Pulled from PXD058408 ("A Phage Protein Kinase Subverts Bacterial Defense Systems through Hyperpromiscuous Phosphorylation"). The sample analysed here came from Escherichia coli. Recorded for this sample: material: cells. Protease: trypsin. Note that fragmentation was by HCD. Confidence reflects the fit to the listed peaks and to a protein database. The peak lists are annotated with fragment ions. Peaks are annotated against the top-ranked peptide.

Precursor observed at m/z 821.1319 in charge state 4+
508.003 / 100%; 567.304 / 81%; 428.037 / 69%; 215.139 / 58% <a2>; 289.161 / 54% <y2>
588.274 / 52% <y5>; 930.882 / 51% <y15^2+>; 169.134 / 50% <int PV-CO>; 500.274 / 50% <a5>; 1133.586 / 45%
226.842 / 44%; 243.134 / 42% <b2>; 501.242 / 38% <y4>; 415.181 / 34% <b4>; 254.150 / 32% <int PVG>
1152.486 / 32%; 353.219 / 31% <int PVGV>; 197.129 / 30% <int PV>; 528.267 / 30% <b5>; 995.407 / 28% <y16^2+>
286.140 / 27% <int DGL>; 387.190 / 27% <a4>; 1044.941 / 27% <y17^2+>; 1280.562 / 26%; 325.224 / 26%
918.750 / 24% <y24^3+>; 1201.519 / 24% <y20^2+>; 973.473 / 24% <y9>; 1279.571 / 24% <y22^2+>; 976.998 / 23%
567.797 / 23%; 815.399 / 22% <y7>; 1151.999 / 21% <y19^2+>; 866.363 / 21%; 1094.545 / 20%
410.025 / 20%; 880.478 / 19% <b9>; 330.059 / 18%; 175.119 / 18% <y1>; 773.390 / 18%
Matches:
1. LEDGLPVGVVDVVEGLDGC[Glutathione]HSANISPDNR (prob. 0.80)
2. something unlisted (prob. 0.20)
Measured neutral mass: 3280.498 Da